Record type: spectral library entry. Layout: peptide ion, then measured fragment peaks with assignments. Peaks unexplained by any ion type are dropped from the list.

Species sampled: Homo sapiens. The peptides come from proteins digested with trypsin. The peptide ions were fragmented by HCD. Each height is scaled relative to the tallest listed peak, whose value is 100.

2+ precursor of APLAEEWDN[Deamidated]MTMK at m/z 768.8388
102.055 14 imm(E)
129.102 55 y1-H2O
130.086 34 y1-NH3
141.102 65 a2
147.112 33 y1
159.092 8 imm(W)
169.097 100 b2
183.150 46 internal PL-CO
201.086 12 internal AE
211.144 28 internal PL
264.171 7 b3-H2O
278.153 11 y2
282.180 71 b3
325.222 8 a4
353.218 29 b4
379.200 24 y3
411.223 8 internal PLAE
482.260 14 b5
510.240 13 y4
625.266 10 y5
733.321 23 y12++
733.819 24 y12++ isotope
740.295 11 y6
926.372 26 y7
1055.410 37 y8
1166.451 10 y9-H2O
1184.465 51 y9
1255.503 73 y10
Est. probability: 0.99

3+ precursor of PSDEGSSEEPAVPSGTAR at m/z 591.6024
141.102 6 internal PA-CO
157.097 1 a2
169.097 12 internal PA
175.119 2 y1
185.095 1 b2
217.084 2 internal SE
268.166 3 internal PAV
294.659 24 y6++
300.121 3 b3
404.226 7 y4
428.240 3 y9++
429.161 3 b4
491.259 11 y5
555.203 2 b6-H2O
570.298 2 y6-H2O
571.292 3 y6-NH3
573.218 2 b6
588.311 100 y6
660.255 2 b7
687.380 7 y7
758.418 3 y8
789.287 7 b8
855.475 12 y9
900.328 7 b9-H2O
918.334 21 b9
1068.423 3 b11-H2O
1086.427 10 b11
Est. probability: 0.99

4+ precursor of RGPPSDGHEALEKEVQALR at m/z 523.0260
101.072 9 imm(Q)
102.056 21 imm(E)
110.072 100 imm(H)
155.082 9 internal GP
157.109 12 y1-H2O
157.134 36 internal AL-CO
158.093 19 y1-NH3
167.093 10 internal GH-CO
175.119 70 y1
185.129 14 internal AL
195.088 12 internal GH
195.113 13 internal PP
201.087 11 internal EA
214.131 19 b2
215.139 23 internal LE-CO
243.134 12 internal LE
288.203 13 y2
311.181 12 b3
324.131 9 internal GHE
359.241 43 y3
402.692 35 b8++
467.212 55 b9++
470.271 19 y4-NH3
487.298 59 y4
502.732 58 b10++
543.325 80 y9++
559.274 9 b11++
586.368 60 y5
610.294 57 b6
667.316 62 b7
698.379 9 y6-NH3
715.409 44 y6
804.381 10 b8
843.503 15 y7
972.541 12 y8
Est. probability: 0.99

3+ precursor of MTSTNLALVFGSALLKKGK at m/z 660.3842
120.081 40 imm(F)
129.103 37 y1-H2O
185.128 17 internal LA
204.135 20 y2
205.101 76 a2
215.085 17 b2-H2O
216.099 16 internal TN
228.134 16 internal NL
233.096 53 b2
299.171 19 internal NLA
302.118 18 b3-H2O
303.131 17 internal STN
329.181 13 internal TNL
332.230 31 y3
412.255 10 internal NLAL
416.214 14 internal STNL
460.324 31 y4
524.830 29 y10++
573.409 24 y5
630.902 15 y12++
631.409 19 y12++ isotope
666.430 40 y13++
666.927 45 y13++ isotope
686.494 14 y6
722.967 18 y14++
723.474 19 y14++ isotope
757.532 14 y7
779.986 18 y15++
780.493 24 y15++ isotope
832.419 21 b8
844.568 15 y8
865.026 11 y17-H2O++
865.518 11 y17-NH3++
874.030 73 y17++
874.531 92 y17++ isotope
901.583 72 y9
924.556 33 y18++
925.053 56 y18++ isotope
1048.653 100 y10
1129.715 10 y11-H2O
1147.721 53 y11
1260.814 35 y12
1261.807 37 y12 isotope
1331.843 22 y13
1332.847 25 y13 isotope
Est. probability: 0.99

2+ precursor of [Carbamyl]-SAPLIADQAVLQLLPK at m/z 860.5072
129.102 16 y1-H2O
147.113 16 y1
169.097 5 internal AP
183.149 25 internal PL-CO
184.071 6 b2-H2O
199.180 6 internal LI-CO
211.144 38 internal PL
226.154 11 y2-H2O
227.175 5 internal LI
242.149 6 internal LQ
244.165 100 y2
282.180 10 internal APL
299.134 38 b3
324.227 17 internal PLI
341.217 5 internal VLQ
355.234 5 internal LQL
357.249 26 y3
384.223 13 a4
395.265 12 internal APLI
412.217 42 b4
470.332 10 y4
510.293 10 internal PLIAD
525.298 17 b5
596.341 6 b6
598.399 9 y5
711.477 14 y6
759.966 19 y14++
810.546 10 y7
881.592 10 y8
910.461 16 b9
1009.635 7 y9
1124.666 27 y10
1195.703 47 y11
1308.790 16 y12
1363.756 5 b13
Est. probability: 0.99

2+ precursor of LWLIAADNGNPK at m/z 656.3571
129.102 25 y1-H2O
130.086 11 y1-NH3
147.113 19 y1
159.092 16 imm(W)
185.129 5 internal IA
199.181 13 internal LI-CO
212.103 8 internal NP
226.155 8 y2-H2O
227.176 7 internal LI
244.166 26 y2
272.176 50 a2
300.171 100 b2
341.183 6 y3-NH3
358.209 5 y3
413.256 15 b3
415.230 7 y4
529.272 23 y5
644.301 7 y6
715.338 18 y7
769.354 6 y8-NH3
786.375 39 y8
899.460 23 y9
1012.544 18 y10
Est. probability: 0.99